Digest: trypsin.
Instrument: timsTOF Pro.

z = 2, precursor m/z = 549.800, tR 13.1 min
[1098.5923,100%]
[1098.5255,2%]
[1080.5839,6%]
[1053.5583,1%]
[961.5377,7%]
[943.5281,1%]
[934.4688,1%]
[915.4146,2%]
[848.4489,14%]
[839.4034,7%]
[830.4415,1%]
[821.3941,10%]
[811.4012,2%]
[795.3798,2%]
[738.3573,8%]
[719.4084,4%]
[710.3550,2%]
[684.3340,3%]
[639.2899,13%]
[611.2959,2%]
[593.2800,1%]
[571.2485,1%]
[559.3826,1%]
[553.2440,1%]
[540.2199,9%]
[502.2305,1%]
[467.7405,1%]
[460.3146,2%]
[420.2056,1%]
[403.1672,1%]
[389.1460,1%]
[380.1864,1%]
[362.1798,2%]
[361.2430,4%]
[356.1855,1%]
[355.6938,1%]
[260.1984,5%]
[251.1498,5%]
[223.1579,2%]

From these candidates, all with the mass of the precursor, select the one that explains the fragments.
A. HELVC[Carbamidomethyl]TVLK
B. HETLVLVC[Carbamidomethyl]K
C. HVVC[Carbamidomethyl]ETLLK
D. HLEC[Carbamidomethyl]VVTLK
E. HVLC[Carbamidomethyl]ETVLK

D (HLEC[Carbamidomethyl]VVTLK). Matches (b and y ions) = 8 for A, 1 for B, 4 for C, 14 for D and 6 for E.

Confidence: 99%
Peak annotations: 1098.5923: parent, 848.4489: y(7), 639.2899: b(5), 821.3941: b(7)-H2O, 540.2199: b(4), 738.3573: b(6), 961.5377: y(8), 839.4034: b(7), 260.1984: y(2), 251.1498: b(2), 361.2430: y(3), 719.4084: y(6), 223.1579: a(2), 611.2959: a(5), 362.1798: b(3)-H2O, 460.3146: y(4), 559.3826: y(5), 502.2305: LEC[Carbamidomethyl]V internal, 943.5281: y(8)-H2O, 467.7405: b(8)-H2O²⁺, 830.4415: y(7)-H2O, 389.1460: EC[Carbamidomethyl]V internal, 380.1864: b(3), 420.2056: b(7)²⁺, 934.4688: b(8)-H2O